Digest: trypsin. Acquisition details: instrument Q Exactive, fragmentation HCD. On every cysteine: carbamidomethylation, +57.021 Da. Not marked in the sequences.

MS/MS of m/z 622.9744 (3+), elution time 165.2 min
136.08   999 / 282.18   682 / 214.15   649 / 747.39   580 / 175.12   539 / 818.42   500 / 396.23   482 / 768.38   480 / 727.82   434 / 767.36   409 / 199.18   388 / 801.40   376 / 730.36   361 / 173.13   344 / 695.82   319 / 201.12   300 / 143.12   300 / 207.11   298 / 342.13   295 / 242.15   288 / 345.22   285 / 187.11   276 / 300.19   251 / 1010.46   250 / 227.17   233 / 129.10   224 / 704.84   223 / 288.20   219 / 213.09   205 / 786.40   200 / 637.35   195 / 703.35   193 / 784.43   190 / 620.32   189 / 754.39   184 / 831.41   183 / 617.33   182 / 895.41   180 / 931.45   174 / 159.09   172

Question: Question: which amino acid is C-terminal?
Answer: That is arginine (R).

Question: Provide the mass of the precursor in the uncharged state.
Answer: That works out to 1865.901 Da: (m/z − 1.00728) × 3.

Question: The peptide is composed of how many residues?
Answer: Peptide length = 16 residues.

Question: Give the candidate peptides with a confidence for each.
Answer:
1. VSLLPDEFAQM(+15.99)M(+15.99)QGIR (prob. 0.99)

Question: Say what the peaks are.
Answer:
- 175.12: y1
- 187.11: b2
- 282.18: b3-H2O
- 288.20: y2
- 300.19: b3
- 342.13: internal-PDE
- 620.32: y5
- 695.82: y12-CH4SO++
- 703.35: y6-CH4SO
- 727.82: y12++
- 831.41: y7-CH4SO
- 895.41: y7

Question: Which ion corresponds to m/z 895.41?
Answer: m/z 895.41 is y7: the last 7 residues (QMMQGIR), charge 1+.

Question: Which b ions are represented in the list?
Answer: b2 and b3.